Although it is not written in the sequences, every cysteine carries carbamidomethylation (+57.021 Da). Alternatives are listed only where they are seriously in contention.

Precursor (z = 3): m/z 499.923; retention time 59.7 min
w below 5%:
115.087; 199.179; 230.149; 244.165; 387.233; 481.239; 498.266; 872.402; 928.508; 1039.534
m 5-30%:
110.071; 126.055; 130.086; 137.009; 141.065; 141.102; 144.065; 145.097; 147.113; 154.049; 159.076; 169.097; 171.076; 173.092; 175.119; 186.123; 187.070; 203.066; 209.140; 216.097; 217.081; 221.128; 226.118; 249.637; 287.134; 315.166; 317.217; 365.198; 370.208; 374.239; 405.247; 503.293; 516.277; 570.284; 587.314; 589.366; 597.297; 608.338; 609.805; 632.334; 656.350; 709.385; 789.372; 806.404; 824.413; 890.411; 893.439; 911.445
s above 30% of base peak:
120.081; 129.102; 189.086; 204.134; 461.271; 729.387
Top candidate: KTASQASDTFSGIGK
Match confidence: secure
Monoisotopic mass: 1496.7471 Da | Share of listed intensity explained: 71% | Backbone bonds with an ion: 11 of 14 | Measured neutral mass: 1496.747 Da | Peptide ends: one end was not made by the enzyme | Residues whose order the peaks leave open: K1-T2, A3-Q5
Peaks accounted for:
129.102	y1-18
120.081	imm. F
461.271	y5
189.086	int DT-28
204.134	y2
608.338	y6
186.123	y2-18
516.277	b5
217.081	int DT
374.239	y4
709.385	y7
145.097	int TA-28
824.413	y8
587.314	b6
147.113	y1
173.092	int TA
130.086	y1-17
216.097	int SQ
159.076	int AS
911.445	y9
141.065	int AS-18
789.372	b8
317.217	y3
370.208	b4-18
203.066	int SD
893.439	y9-18
287.134	int ASQ
890.411	b9
806.404	y8-18
570.284	b6-17
249.637	b5-18(2+)
315.166	int SGIG
498.266	b5-18
872.402	b9-18
230.149	b2

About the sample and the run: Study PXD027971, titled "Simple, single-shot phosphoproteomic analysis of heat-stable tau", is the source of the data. Species listed for the study: Macaca mulatta and Rattus norvegicus. Sample details: material: dorsolateral prefrontal cortex; time: 15.5 years of age; age group: young; extract: heat-stable fraction, total lysate (unenriched). Protein digestion was performed with trypsin. Spectrometer: Q Exactive.